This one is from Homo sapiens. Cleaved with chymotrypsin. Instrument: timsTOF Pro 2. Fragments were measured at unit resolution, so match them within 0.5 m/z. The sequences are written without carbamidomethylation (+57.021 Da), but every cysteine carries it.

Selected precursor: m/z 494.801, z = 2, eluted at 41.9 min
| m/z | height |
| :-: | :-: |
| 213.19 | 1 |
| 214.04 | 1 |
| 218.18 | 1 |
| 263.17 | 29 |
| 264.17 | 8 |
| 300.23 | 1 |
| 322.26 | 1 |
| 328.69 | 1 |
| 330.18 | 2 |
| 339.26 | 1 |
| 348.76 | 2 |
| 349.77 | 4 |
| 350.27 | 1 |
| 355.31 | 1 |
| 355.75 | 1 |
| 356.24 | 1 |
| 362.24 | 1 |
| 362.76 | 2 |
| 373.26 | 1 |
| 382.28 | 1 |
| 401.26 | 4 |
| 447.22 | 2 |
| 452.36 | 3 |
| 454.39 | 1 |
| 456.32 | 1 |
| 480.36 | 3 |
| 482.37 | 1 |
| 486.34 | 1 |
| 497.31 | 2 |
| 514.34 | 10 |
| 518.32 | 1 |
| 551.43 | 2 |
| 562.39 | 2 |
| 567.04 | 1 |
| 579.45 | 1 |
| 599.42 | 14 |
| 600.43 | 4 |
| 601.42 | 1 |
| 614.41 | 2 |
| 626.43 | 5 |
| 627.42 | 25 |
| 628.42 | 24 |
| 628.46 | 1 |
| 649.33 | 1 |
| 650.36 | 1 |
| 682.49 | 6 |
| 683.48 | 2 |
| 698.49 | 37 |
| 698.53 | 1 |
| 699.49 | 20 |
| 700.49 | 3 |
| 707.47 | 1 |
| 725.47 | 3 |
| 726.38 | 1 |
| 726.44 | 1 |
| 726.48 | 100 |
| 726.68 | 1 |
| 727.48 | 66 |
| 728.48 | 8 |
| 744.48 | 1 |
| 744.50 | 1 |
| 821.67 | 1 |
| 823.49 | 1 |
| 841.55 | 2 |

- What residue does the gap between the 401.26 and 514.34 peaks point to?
  They sit 113.08 apart, and that matches leucine or isoleucine (L/I) (residue mass 113.08).

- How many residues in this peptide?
  A total of 8 residues.

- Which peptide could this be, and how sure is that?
  FPRLIVPF
Confidence in the match: confident

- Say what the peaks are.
  263.17  y2
401.26  b3
497.31  b4-NH3
514.34  b4
599.42  a5
627.42  b5
698.49  a6
726.48  b6

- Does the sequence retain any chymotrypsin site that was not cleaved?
  1; cleavage was missed after L4.

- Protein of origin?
  Galectin-related protein (LGALSL, Q3ZCW2), residues 33 to 40.

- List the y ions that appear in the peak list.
  y2.

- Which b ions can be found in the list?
  b3, b4, b5 and b6.